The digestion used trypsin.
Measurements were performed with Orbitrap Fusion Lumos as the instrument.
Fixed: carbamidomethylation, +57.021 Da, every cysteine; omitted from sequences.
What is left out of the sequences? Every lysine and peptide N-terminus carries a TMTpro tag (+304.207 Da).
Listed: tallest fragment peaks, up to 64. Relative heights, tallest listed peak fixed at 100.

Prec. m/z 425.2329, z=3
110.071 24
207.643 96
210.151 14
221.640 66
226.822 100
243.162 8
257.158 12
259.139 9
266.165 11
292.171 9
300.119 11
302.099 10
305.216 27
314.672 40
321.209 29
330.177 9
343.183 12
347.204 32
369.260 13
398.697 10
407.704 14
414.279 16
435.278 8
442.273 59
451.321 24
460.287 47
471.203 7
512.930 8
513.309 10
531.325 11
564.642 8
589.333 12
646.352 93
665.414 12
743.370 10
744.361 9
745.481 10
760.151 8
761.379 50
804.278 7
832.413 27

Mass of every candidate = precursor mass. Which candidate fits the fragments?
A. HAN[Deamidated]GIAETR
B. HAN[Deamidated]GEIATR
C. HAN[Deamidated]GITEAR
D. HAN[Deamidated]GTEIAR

Candidate B: HAN[Deamidated]GEIATR. Matched b and y ion counts: 10 for A, 13 for B, 10 for C and 10 for D.

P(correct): 99%
Marked peaks: H immonium = 110.071, b1++ = 221.640, b2++ = 257.158, y2-NH3 = 259.139, int(N[Deamidated]GE) = 302.099, whole tag = 305.216, b3++ = 314.672, y3-NH3 = 330.177, b4++ = 343.183, y3 = 347.204, b5-H2O++ = 398.697, b5++ = 407.704, a1 = 414.279, b1 = 442.273, y4 = 460.287, b2 = 513.309, y5 = 589.333, y6 = 646.352, y7-H2O = 743.370, y7 = 761.379, y8 = 832.413